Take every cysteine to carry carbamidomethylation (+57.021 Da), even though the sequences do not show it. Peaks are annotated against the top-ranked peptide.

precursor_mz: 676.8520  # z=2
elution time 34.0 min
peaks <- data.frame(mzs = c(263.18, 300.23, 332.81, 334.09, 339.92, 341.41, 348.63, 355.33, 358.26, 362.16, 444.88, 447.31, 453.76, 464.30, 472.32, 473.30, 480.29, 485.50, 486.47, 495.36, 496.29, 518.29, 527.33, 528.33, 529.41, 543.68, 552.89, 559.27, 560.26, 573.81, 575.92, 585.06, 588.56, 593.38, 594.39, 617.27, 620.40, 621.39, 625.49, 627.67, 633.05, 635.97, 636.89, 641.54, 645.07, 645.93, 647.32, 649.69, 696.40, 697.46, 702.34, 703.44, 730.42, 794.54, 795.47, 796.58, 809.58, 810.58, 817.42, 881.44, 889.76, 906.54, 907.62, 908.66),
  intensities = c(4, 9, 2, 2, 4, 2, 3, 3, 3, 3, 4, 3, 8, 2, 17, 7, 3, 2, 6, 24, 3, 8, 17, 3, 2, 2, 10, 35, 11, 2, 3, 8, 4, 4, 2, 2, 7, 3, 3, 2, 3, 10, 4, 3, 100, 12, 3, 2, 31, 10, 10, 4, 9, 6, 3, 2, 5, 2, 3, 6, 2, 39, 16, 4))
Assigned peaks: y4 at 472.32; y5 at 559.27; y6 at 696.40; y7 at 809.58; y8 at 906.54; y9^2 at 527.33; b3 at 300.23; b4 at 447.31; b7 at 794.54; b8 at 881.44; y3-NH3 at 358.26; y9-H2O^2 at 518.29; y4 isotope at 473.30; y5 isotope at 560.26; y6 isotope at 697.46; b7 isotope at 795.47; y7 isotope at 810.58; y8 isotope at 907.62
Possible sequences:
1. IADM[Oxidation]PLHSPLSR [high]
Formula: C58H97N17O18S
Explained intensity: 43%
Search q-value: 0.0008
Measured neutral mass: 1351.689 Da
Order not fixed by the main ion series: I1-D3, P9-R12

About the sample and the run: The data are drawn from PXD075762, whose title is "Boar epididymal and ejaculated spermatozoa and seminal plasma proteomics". The sample originates from Sus scrofa domesticus. Sample details: strain: Pietrain; material: ejaculated spermatozoa; health: mature fertile; fraction: gel band 17; extract: SDS extraction, SDS-PAGE in-gel tryptic digest. The digest was prepared with trypsin. Run on LTQ Orbitrap Velos, fragmented with CID. The fragment scans are low resolution (about ±0.5 m/z).